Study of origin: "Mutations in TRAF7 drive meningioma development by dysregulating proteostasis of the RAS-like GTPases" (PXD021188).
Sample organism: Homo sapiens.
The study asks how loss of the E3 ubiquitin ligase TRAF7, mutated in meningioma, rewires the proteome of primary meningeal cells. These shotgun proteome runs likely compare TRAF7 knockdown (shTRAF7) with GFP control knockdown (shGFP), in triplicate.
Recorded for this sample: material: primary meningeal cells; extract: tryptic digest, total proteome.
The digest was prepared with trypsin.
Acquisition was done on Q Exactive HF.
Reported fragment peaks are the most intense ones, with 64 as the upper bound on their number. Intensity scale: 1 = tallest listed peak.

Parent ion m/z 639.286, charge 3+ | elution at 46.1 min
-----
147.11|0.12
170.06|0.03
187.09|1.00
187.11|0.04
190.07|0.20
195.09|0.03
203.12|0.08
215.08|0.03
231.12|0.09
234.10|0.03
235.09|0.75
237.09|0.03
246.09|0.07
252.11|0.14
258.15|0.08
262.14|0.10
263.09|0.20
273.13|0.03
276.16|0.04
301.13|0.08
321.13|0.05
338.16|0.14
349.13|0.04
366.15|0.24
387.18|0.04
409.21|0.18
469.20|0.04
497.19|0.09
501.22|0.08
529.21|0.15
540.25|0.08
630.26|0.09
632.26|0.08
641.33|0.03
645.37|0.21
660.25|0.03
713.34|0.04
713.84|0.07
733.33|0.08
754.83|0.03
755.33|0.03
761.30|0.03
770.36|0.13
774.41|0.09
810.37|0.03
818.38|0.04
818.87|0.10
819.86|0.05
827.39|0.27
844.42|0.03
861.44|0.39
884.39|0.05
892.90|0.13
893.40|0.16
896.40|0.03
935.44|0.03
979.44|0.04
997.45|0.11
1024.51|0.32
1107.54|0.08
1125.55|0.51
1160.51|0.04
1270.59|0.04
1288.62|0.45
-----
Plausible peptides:
* MMNGGHYTYSENRVEK - 0.99
Mods: none
Calculated monoisotopic mass: 1914.8353 Da
Backbone bonds with an ion: 12 of 15
Organism: Homo sapiens
Measured neutral mass: 1914.836 Da
Residues whose order the peaks leave open: N12-V14
Fragment ions:
-----
147.11|0.12 y1
170.06|0.03 ?
187.09|1.00 ?
187.11|0.04 ?
190.07|0.20 ?
195.09|0.03 int GH
203.12|0.08 ?
215.08|0.03 ?
231.12|0.09 ?
234.10|0.03 ?
235.09|0.75 a2
237.09|0.03 ?
246.09|0.07 int MN
252.11|0.14 int GGH
258.15|0.08 y2-H2O
262.14|0.10 ?
263.09|0.20 b2
273.13|0.03 int HY-CO
276.16|0.04 y2
301.13|0.08 int HY
321.13|0.05 ?
338.16|0.14 ?
349.13|0.04 ?
366.15|0.24 int NGGH
387.18|0.04 ?
409.21|0.18 ?
469.20|0.04 ?
497.19|0.09 ?
501.22|0.08 ?
529.21|0.15 ?
540.25|0.08 ?
630.26|0.09 ?
632.26|0.08 ?
641.33|0.03 ?
645.37|0.21 y5
660.25|0.03 ?
713.34|0.04 y11 2+
713.84|0.07 ?
733.33|0.08 y12-NH3 2+
754.83|0.03 ?
755.33|0.03 ?
761.30|0.03 ?
770.36|0.13 y13 2+
774.41|0.09 y6
810.37|0.03 ?
818.38|0.04 y14-H2O 2+
818.87|0.10 y14-NH3 2+
819.86|0.05 ?
827.39|0.27 y14 2+
844.42|0.03 y7-NH3
861.44|0.39 y7
884.39|0.05 y15-NH3 2+
892.90|0.13 y15 2+
893.40|0.16 y15 2+ isotope
896.40|0.03 ?
935.44|0.03 ?
979.44|0.04 ?
997.45|0.11 ?
1024.51|0.32 y8
1107.54|0.08 y9-H2O
1125.55|0.51 y9
1160.51|0.04 ?
1270.59|0.04 y10-H2O
1288.62|0.45 y10
-----